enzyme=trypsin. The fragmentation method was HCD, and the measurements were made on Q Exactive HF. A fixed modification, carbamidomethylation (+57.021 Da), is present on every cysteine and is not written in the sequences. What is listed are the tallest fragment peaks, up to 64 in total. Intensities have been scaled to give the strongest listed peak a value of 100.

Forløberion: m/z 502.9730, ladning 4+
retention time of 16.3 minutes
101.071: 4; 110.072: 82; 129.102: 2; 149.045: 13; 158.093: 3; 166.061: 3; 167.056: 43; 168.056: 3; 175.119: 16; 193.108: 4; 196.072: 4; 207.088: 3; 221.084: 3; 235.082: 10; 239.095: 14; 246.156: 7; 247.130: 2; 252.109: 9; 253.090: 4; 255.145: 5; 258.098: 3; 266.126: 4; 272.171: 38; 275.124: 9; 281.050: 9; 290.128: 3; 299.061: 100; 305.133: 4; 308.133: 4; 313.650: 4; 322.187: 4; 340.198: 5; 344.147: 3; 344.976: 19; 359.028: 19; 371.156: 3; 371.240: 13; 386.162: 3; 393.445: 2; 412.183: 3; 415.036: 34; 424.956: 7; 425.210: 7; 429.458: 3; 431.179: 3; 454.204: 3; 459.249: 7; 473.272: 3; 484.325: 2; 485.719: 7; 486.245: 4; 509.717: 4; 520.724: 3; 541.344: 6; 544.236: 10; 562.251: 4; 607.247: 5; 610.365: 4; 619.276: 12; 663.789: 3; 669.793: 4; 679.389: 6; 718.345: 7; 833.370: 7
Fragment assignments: 175.119 is y1 +R, 322.187 is y2 +F, 459.249 is y3 +H, 619.276 is y4 +C, 718.345 is y5 +V, 833.370 is y6 +D, 485.719 is y7^2 +H, 252.109 is b2 +NH, 431.179 is b11^3, 158.093 is y1-17, 235.082 is b2-17, 371.156 is b3-18, 544.236 is int. VCHF, 101.071 is immonium Q, 110.072 is immonium H
Ranking: {"NHHQHQDAAHDVCHFR": 0.99}
Modifications: only the fixed ones
Formula: C83H117N33O25S
Monoisotopic mass: 2007.8619 Da
Share of listed intensity explained: 29%
Bond coverage: 8 of 15
Order not fixed by the main ion series: N1-H2, H3-A9